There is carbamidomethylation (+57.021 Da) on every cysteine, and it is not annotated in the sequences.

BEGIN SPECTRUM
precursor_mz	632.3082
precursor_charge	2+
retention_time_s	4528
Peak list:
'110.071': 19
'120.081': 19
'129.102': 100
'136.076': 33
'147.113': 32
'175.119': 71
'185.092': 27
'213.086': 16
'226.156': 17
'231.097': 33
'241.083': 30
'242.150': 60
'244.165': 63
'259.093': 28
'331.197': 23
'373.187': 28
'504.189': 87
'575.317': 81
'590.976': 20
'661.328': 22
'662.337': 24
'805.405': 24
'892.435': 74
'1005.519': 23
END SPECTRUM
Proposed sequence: EEISTEPFSPK
Probability: 0.99
Mods: none
Molecular formula: C56H86N12O21
Theoretical neutral mass: 1262.6030 Da
Bonds covered: 7 of 10
Observed mass: 1262.602 Da
Residues the ladder does not order: T5-E6, P7-F8
Fragment assignments: {"147.113": "y_1", "244.165": "y_2", "331.197": "y_3", "575.317": "y_5", "805.405": "y_7", "892.435": "y_8", "1005.519": "y_9", "259.093": "b_2", "129.102": "y_1-H2O", "226.156": "y_2-H2O", "241.083": "b_2-H2O", "231.097": "a_2", "185.092": "int(SP)", "120.081": "Imm-F"}

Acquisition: Digestion protease: trypsin. Recorded on Q Exactive.